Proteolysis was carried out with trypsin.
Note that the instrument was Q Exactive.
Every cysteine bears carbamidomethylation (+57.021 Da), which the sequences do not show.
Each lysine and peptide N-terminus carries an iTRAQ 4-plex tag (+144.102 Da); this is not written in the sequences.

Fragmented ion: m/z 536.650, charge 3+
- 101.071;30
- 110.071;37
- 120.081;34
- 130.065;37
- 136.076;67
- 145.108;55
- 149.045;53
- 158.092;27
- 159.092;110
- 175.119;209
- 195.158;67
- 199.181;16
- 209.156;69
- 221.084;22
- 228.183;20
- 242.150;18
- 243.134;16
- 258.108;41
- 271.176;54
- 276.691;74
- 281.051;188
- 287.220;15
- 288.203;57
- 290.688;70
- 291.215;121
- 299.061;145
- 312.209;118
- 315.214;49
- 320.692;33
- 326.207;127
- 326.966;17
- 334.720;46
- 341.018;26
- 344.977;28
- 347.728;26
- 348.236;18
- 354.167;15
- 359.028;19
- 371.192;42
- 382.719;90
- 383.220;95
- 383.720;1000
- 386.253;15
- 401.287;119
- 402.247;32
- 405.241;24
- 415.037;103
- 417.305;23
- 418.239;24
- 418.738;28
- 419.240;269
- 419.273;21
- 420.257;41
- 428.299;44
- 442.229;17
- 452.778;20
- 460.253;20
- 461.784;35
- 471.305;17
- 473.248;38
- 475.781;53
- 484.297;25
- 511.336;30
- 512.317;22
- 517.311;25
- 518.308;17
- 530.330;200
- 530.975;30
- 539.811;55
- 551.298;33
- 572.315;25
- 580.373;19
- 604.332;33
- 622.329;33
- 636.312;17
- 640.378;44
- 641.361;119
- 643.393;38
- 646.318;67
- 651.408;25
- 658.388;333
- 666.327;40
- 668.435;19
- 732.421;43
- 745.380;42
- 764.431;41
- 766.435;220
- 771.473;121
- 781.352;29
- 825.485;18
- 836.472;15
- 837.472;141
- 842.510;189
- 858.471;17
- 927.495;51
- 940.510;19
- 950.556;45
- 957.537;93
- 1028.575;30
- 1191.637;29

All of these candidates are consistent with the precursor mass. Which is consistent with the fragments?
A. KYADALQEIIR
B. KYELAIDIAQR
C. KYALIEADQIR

Answer A: KYADALQEIIR. Ion matches (b and y): 24 for A, 7 for B and 11 for C.

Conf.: 99%
Ion assignments:
- y(1), 175.119
- y(2), 288.203
- y(3), 401.287
- y(4), 530.330
- y(5), 658.388
- y(6), 771.473
- y(7), 842.510
- y(8), 957.537
- y(9), 1028.575
- y(10), 1191.637
- b(1), 417.305
- b(1)(2+), 209.156
- b(2), 580.373
- b(2)(2+), 290.688
- b(3), 651.408
- b(3)(2+), 326.207
- b(4), 766.435
- b(4)(2+), 383.720
- b(5), 837.472
- b(5)(2+), 419.240
- b(6), 950.556
- b(6)(2+), 475.781
- b(7)(2+), 539.811
- b(8)(2+), 604.332
- y(1)-NH3, 158.092
- y(2)-NH3, 271.176
- y(4)-H2O, 512.317
- y(5)-H2O, 640.378
- y(5)-NH3, 641.361
- y(5)-H2O(2+), 320.692
- y(7)-NH3, 825.485
- y(8)-NH3, 940.510
- parent-NH3(3+), 530.975
- internal-LQ, 242.150
- internal-EI, 243.134
- internal-QE, 258.108
- internal-LQE, 371.192
- internal-ALQE, 442.229
- imm(Q), 101.071
- imm(Y), 136.076
- whole tag, 145.108